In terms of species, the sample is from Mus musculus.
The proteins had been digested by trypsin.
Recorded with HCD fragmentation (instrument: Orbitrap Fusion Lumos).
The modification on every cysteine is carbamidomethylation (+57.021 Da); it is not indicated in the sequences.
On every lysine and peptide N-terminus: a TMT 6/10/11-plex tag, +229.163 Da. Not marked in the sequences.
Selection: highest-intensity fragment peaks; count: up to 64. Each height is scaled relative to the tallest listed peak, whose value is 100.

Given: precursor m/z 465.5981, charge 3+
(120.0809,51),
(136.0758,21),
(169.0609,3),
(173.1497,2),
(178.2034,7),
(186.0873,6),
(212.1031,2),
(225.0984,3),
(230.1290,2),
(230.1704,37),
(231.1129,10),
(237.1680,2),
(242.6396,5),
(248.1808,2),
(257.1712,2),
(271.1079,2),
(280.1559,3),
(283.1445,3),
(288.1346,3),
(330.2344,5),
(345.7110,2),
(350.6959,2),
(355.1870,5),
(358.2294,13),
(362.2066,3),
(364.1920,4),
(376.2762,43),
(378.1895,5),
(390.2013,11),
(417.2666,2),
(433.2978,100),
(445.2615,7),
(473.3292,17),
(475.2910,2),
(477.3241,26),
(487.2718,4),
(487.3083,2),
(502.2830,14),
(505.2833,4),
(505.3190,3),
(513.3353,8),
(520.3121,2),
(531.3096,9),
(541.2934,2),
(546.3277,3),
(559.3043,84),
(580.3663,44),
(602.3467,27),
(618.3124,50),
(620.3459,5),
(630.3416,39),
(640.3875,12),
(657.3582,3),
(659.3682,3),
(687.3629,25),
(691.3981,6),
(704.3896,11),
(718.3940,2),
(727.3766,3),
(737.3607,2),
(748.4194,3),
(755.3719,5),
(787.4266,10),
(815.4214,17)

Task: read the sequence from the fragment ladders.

With a charge of 3+, the precursor at m/z 465.5981 amounts to 1393.772 Da as a neutral molecule.

y ions, from the C-terminus, starting at water plus a proton (19.018):
y1 376.2762: +357.2584 = K(+229.16)
y2 433.2978: +57.0216 = G
y3 580.3663: +147.0685 = F
Remaining mass between the last y ion and MH+: 814.41 = an unread stretch

The b series goes from the N-terminus, and its starting value is a proton (1.007):
b1 358.2294: +357.2221 = Q with the terminal +229.16
b2 445.2615: +87.0321 = S
b3 502.2830: +57.0215 = G
b4 559.3043: +57.0213 = G
b5 630.3416: +71.0373 = A
b6 687.3629: +57.0213 = G
b7 815.4214: +128.0585 = Q
Subtracting water and the last b ion from MH+: 561.35 = an unread stretch

The assignment is QSGGAGQFGK, and calculation gives its mass as 1393.772 Da.

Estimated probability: 99%
Identified fragments: 120.0809 (immonium F), 186.0873 (int. GQ), 230.1704 (cleaved tag), 330.2344 (a1+), 358.2294 (b1+), 376.2762 (y1+), 417.2666 (a2+), 433.2978 (y2+), 445.2615 (b2+), 502.2830 (b3+), 531.3096 (a4+), 541.2934 (b4-H2O+), 559.3043 (b4+), 580.3663 (y3+), 602.3467 (a5+), 630.3416 (b5+), 659.3682 (a6+), 687.3629 (b6+), 691.3981 (y4-NH3+), 748.4194 (y5-NH3+), 787.4266 (a7+), 815.4214 (b7+)